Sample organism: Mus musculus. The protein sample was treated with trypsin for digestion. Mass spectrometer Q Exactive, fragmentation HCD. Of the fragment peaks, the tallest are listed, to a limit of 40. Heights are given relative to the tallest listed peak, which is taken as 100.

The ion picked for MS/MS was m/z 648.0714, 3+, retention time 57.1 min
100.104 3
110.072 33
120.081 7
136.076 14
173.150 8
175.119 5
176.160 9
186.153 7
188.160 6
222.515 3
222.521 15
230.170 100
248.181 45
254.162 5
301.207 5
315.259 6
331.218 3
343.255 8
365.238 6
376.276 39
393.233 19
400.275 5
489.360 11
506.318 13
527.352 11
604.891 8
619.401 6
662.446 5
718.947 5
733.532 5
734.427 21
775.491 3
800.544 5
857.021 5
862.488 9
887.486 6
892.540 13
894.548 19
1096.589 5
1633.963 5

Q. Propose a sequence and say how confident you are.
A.
1. [TMT6plex]-YLLDQYALK[TMT6plex]K[TMT6plex] | 0.99

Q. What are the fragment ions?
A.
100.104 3 n/a
110.072 33 n/a
120.081 7 n/a
136.076 14 imm Y
173.150 8 n/a
175.119 5 n/a
176.160 9 n/a
186.153 7 n/a
188.160 6 n/a
222.515 3 n/a
222.521 15 n/a
230.170 100 cleaved tag
248.181 45 n/a
254.162 5 n/a
301.207 5 n/a
315.259 6 n/a
331.218 3 n/a
343.255 8 n/a
365.238 6 a1
376.276 39 y1
393.233 19 b1
400.275 5 n/a
489.360 11 n/a
506.318 13 b2
527.352 11 n/a
604.891 8 y6++
619.401 6 b3
662.446 5 n/a
718.947 5 y8++
733.532 5 y2
734.427 21 b4
775.491 3 y9++
800.544 5 n/a
857.021 5 n/a
862.488 9 b5
887.486 6 n/a
892.540 13 n/a
894.548 19 n/a
1096.589 5 b7
1633.963 5 n/a

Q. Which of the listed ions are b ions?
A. b1, b2, b3, b4, b5 and b7.

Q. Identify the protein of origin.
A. Myomesin 2 (Myom2, Q14BI5), residues 27 to 36.

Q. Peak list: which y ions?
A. y1, y2, y6, y8 and y9.